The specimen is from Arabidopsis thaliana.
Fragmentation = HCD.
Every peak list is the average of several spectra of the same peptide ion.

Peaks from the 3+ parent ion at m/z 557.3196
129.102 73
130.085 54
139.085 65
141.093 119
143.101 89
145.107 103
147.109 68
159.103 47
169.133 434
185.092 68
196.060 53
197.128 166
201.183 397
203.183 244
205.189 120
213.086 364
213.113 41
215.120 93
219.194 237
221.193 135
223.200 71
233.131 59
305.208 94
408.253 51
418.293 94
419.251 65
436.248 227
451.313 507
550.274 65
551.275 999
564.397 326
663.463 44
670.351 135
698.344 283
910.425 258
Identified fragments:
451.313  y1 +K(itraq8)
564.397  y2 +I
663.463  y3 +V
436.248  b1 +(itraq8)-M
551.275  b2 +D
698.344  b3 +F
910.425  b5 +PD
408.253  a1
670.351  a3
169.133  PV-CO internal
185.092  PD-CO internal
197.128  PV internal
213.086  PD internal
305.208  whole tag
Best match: (itraq8)-MDFPDPVIK(itraq8) - 0.99
Mods: an iTRAQ 8-plex tag on the N-terminus and an iTRAQ 8-plex tag on K9
Formula: C63[13C]14H124N16[15N]2O20S
Calculated mass: 1668.9370 Da
Matched intensity: 63%
Source protein: Elongation factor G, chloroplastic (CPEFG, Q9SI75)
Protein positions: 488-496
Stretches of unproven order: P4-D5